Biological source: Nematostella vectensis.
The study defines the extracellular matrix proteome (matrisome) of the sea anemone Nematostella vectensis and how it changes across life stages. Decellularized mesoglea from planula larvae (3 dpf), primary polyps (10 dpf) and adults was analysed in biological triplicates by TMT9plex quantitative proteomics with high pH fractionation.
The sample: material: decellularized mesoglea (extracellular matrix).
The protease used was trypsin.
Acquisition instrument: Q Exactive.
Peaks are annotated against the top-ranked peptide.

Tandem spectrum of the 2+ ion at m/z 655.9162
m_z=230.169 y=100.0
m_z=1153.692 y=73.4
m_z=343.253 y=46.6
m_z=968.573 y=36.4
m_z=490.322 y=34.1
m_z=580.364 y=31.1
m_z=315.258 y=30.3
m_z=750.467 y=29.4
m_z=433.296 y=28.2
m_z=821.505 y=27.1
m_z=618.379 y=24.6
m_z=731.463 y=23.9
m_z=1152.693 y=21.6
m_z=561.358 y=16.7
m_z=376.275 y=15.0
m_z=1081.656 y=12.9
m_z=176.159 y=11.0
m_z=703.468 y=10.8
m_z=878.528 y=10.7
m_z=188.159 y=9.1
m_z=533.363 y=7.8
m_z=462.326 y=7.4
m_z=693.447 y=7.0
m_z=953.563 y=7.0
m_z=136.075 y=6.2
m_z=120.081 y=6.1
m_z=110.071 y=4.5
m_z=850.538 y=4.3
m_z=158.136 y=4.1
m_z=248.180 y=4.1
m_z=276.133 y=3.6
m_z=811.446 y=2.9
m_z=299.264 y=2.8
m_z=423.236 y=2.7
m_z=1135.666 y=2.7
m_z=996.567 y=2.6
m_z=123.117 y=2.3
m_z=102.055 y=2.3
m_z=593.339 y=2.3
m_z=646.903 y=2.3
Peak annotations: 120.081 immonium F; 230.169 intact tag; 276.133 internal-FAG; 315.258 a1; 343.253 b1; 376.275 y1; 433.296 y2; 462.326 a2; 490.322 b2; 533.363 a3; 561.358 b3; 580.364 y3; 618.379 b4; 646.903 parent-H2O++; 693.447 y4; 703.468 a5; 731.463 b5; 750.467 y5; 821.505 y6; 850.538 a6; 878.528 b6; 968.573 y7
Suggested sequence: (tmt)-LFAGLFGK(tmt)
Match probability: 0.99
Mods: a TMT 6/10/11-plex tag on the N-terminus and a TMT 6/10/11-plex tag on K8
Mass error: +1.1 ppm
Matched intensity: 74%
Bond coverage: 7 of 7
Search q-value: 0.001
Source protein: ADP-ribosylation factor (NEMVEDRAFT_v1g242285, A7S214)
Species: Nematostella vectensis
Measured neutral mass: 1309.818 Da